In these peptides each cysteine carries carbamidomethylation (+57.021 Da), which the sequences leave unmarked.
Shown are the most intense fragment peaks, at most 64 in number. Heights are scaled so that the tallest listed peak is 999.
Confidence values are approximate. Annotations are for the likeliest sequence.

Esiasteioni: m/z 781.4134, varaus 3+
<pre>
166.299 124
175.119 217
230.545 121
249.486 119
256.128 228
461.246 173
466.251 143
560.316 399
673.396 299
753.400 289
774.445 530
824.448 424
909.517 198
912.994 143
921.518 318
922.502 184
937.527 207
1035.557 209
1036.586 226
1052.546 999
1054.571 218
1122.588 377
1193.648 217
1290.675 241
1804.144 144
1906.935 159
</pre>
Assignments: 175.12 (y1), 461.25 (y4), 560.32 (y5), 673.40 (y6), 774.45 (y7), 921.52 (y8), 1035.56 (y9), 1122.59 (y10), 1193.65 (y11), 1290.68 (y12), 753.40 (b6), 824.45 (b7), 937.53 (b8), 1052.55 (b9), 256.13 (internal PAS)
Hits:
- WLRPAEAIDPASNFTLVNATR (confidence 0.99)
Calculated monoisotopic mass: 2341.2179 Da
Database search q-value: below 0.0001
Source protein: Metallo-beta-lactamase-like protein (Rmet_1644, Q1LMU9)
Organism: Cupriavidus metallidurans
Order taken from the database: W1-E6, N18-T20

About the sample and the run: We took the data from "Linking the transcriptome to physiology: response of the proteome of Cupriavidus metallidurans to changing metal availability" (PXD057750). The sample material stems from Cupriavidus metallidurans CH34. Proteins were digested with trypsin. How were the spectra acquired? On Orbitrap Exploris 480, using HCD.